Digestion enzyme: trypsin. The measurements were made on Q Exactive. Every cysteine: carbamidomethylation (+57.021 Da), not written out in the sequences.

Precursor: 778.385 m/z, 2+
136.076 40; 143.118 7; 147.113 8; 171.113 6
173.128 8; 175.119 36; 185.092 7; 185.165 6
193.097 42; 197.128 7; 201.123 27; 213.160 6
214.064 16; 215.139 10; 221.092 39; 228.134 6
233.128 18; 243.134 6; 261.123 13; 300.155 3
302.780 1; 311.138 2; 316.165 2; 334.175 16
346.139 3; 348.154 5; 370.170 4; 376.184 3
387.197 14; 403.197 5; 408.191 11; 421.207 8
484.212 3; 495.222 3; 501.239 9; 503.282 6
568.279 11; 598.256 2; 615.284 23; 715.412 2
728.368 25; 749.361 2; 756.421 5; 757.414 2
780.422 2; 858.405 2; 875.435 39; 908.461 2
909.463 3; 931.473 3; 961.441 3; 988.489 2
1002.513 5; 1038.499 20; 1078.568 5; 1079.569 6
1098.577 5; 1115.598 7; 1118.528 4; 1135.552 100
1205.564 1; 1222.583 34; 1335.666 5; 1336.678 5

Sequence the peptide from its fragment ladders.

Charge 2+ and m/z 778.385 put the neutral mass of the precursor at 1554.755 Da.

y ions, from the C-terminus, starting at water plus a proton (19.018):
y1 175.119: +156.101 = R
y3 387.197: +212.078 = possibly D + P (order not shown)
y4 501.239: +114.042 = N
y5 615.284: +114.045 = N
y6 728.368: +113.084 = L/I
y7 875.435: +147.067 = F
y8 1038.499: +163.064 = Y
y9 1135.552: +97.053 = P
y10 1222.583: +87.031 = S
y11 1335.666: +113.083 = L/I
The gap from the last y ion to the whole peptide (MH+) is 220.10, which corresponds to possibly G + Y (order not shown)

Start at 1.007 (a proton) and follow the b series from the N-terminus:
b2 221.092: +220.085 = possibly G + Y (order not shown)
b3 334.175: +113.083 = L/I
b4 421.207: +87.032 = S

Putting the steps together: [gap 220.085]LSPYFLNN[gap 212.078]R. This is not a full sequence. Any L could be I.

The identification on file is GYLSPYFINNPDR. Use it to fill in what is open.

220.085 Da is GY, whose residues add up to 220.085.
212.078 Da is PD, whose residues add up to 212.080.
Calculated mass 1554.747 Da; observed 1554.755 Da.

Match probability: 99%
Marked peaks: 175.119: y1, 387.197: y3, 501.239: y4, 615.284: y5, 728.368: y6, 875.435: y7, 1038.499: y8, 1135.552: y9, 568.279: y9(2+), 1222.583: y10, 1335.666: y11, 221.092: b2, 334.175: b3, 421.207: b4, 370.170: y3-NH3, 484.212: y4-NH3, 598.256: y5-NH3, 858.405: y7-NH3, 1118.528: y9-NH3, 1205.564: y10-NH3, 316.165: b3-H2O, 403.197: b4-H2O, 193.097: a2, 173.128: int. LS-CO, 185.092: int. SP, 201.123: int. LS, 228.134: int. IN, 233.128: int. PY-CO, 261.123: int. PY, 311.138: int. YF, 348.154: int. SPY, 408.191: int. PYF, 495.222: int. SPYF, 749.361: int. PYFINN, 136.076: immonium Y, 1336.678: y11 isotope